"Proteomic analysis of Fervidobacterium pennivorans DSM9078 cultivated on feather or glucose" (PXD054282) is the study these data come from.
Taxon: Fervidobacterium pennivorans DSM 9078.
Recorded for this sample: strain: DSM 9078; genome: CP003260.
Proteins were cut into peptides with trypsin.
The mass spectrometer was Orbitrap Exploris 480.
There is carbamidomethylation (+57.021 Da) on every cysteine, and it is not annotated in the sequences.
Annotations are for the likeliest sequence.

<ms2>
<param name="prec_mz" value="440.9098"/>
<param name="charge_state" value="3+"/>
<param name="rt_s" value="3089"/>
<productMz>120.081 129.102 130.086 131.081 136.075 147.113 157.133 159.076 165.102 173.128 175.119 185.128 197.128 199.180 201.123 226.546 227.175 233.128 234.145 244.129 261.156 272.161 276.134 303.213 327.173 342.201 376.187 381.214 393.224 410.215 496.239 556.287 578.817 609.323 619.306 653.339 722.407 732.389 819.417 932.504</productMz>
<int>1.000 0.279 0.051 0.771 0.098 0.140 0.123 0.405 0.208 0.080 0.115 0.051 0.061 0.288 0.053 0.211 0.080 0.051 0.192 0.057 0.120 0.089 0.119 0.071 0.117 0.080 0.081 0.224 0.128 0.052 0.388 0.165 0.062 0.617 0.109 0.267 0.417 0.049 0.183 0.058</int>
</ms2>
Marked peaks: 147.11 [y1 +K], 261.16 [y2 +N], 131.08 [y2^2], 376.19 [y3 +D], 619.31 [y5 +DK], 732.39 [y6 +I], 819.42 [y7 +S], 410.22 [y7^2], 932.50 [y8 +L], 276.13 [b2 +FQ], 129.10 [y1-18], 130.09 [y1-17], 244.13 [y2-17], 578.82 [y10-17^2], 120.08 [Imm-F]
Best match: FQILSIDKDNK
Conf.: 50%
Alternative assignments: FQIISIDKDNK, probability 50%
These differ only by I and L, which have the same mass.
Probable co-eluting peptide: SAIIDFSK (2+), giving 159.08 [b2], 234.15 [y2], 272.16 [b3], 381.21 [y3], 496.24 [y4], 609.32 [y5], 722.41 [y6]